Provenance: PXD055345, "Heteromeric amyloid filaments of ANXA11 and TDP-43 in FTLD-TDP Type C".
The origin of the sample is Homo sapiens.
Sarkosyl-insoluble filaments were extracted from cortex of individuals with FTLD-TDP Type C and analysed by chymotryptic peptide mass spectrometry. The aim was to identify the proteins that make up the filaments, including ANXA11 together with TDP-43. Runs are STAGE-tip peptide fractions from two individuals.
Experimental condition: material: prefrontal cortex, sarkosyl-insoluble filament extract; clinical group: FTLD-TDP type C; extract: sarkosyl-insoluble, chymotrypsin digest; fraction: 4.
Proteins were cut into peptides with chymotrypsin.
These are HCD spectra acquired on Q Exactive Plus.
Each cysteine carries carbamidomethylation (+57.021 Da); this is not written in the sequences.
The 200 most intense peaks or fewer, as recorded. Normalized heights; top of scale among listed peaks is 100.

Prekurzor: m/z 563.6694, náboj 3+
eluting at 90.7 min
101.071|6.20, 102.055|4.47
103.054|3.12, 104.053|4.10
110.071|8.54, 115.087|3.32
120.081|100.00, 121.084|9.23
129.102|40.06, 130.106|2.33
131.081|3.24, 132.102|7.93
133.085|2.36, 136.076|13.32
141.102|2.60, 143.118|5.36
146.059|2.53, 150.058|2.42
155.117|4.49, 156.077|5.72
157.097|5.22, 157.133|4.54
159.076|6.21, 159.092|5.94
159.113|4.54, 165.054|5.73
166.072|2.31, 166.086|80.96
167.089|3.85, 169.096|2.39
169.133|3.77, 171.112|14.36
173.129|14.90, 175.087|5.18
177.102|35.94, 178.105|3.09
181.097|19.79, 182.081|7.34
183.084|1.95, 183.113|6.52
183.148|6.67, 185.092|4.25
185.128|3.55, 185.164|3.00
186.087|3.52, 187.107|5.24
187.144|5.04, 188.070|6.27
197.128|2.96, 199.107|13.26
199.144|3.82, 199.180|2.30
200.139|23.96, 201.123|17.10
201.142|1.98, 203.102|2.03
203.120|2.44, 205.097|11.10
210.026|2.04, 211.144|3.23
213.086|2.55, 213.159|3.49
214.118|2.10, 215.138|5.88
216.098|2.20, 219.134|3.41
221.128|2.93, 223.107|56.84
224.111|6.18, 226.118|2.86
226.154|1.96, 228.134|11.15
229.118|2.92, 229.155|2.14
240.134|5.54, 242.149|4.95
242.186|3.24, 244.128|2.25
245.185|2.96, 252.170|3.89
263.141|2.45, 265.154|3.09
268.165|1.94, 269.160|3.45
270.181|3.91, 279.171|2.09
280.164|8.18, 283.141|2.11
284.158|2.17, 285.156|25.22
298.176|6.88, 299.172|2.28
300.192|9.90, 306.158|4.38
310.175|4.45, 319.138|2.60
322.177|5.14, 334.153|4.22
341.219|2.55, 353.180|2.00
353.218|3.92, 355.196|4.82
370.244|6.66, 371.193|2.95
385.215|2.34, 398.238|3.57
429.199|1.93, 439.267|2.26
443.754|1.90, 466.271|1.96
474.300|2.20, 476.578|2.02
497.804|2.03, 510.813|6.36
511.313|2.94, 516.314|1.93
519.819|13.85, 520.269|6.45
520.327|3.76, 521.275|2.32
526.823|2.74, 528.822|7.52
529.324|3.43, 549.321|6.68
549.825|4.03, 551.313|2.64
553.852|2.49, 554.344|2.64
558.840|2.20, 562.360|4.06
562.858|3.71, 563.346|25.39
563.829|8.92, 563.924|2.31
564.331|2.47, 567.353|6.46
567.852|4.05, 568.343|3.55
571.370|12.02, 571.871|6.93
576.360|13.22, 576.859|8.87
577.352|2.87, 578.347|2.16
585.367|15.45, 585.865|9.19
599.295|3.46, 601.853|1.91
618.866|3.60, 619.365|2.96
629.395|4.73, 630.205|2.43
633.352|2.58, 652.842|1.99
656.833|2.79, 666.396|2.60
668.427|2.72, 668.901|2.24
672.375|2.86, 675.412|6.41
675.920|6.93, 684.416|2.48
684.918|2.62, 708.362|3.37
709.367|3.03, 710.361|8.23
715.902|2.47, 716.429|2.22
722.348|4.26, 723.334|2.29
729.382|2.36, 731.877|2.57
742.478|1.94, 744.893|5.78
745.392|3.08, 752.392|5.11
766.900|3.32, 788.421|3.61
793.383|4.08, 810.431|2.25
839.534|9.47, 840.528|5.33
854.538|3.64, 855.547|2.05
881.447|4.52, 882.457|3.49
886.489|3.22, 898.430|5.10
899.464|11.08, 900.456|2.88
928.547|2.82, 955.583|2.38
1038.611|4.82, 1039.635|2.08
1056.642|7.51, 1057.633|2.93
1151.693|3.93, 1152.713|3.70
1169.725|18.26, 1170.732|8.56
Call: KLKLGQSVTTIPTVGF, probability 0.90
Mods: none; Chemical formula: C78H133N19O22; Theoretical neutral mass: 1687.9873 Da; Precursor error: -0.5 ppm; Intensity explained: 36%; Protein's organism: Homo sapiens; Measured neutral mass: 1687.986 Da; Residues whose order the peaks leave open: K1-L2, K3-V8, P12-T13
Peak identities: 101.071 = imm(Q); 120.081 = imm(F); 121.084 = imm(F) iso1; 166.086 = y1; 167.089 = y1 iso1; 205.097 = y2-H2O; 223.107 = y2; 224.111 = y2 iso1; 242.186 = b2; 280.164 = int. PTV-H2O; 298.176 = int. PTV; 299.172 = int. LGQ; 322.177 = y3; 355.196 = int. PTVG; 519.819 = b10-H2O++; 520.269 = y5; 521.275 = y5 iso1; 528.822 = b10++; 529.324 = b10++ iso1; 576.360 = b11-H2O++; 576.859 = b11-H2O++ iso1; 585.367 = b11++; 585.865 = b11++ iso1; 633.352 = y6; 675.412 = b13-H2O++; 684.416 = b13++; 684.918 = b13++ iso1; 715.902 = y14-NH3++; 854.538 = b8; 855.547 = b8 iso1; 955.583 = b9; 1038.611 = b10-H2O; 1056.642 = b10; 1151.693 = b11-H2O; 1152.713 = b11-NH3; 1169.725 = b11; 1170.732 = b11 iso1